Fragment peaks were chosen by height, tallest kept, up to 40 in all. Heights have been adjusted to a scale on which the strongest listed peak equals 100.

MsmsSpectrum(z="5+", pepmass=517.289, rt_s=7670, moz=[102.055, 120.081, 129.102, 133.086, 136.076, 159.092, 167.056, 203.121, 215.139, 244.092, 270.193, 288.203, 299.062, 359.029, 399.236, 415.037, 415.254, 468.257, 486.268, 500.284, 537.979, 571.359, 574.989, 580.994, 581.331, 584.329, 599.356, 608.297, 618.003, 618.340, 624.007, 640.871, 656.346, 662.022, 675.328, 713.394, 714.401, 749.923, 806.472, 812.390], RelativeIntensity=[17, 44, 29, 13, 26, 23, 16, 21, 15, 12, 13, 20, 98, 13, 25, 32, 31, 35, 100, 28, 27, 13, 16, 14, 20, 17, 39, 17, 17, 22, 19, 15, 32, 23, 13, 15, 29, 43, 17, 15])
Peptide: RIESLNEEIAFLKKVHEEEIR [confident, 99%]
Modifications: none | Bond coverage: 14 of 20 | Source protein: Desmin (DES, P17661) | Location: 228-248 | Order taken from the database: R1-I2, K13-V15, I20-R21
Labelled peaks: 486.268 -> b4, 120.081 -> immonium F, 749.923 -> y12^2, 599.356 -> b5, 468.257 -> b4-H2O, 714.401 -> y11^2, 500.284 -> y12^3, 537.979 -> y13^3, 399.236 -> b3, 662.022 -> y16^3, 288.203 -> y2, 581.331 -> y14^3 isotope, 624.007 -> y15^3, 806.472 -> y13^2, 102.055 -> immonium E, 584.329 -> y9^2, 812.390 -> y6, 713.394 -> b6, 640.871 -> y10^2, 580.994 -> y14^3, 675.328 -> y5, 270.193 -> b2, 571.359 -> a5, 244.092 -> int NE

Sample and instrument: Organism: Homo sapiens. Sample details: material: FFPE prostate tissue; extract: whole cell protein extract; method: super-SILAC spike-in, SAX fractionation, Q Exactive. Digestion protease: trypsin. Method used for fragmentation: HCD.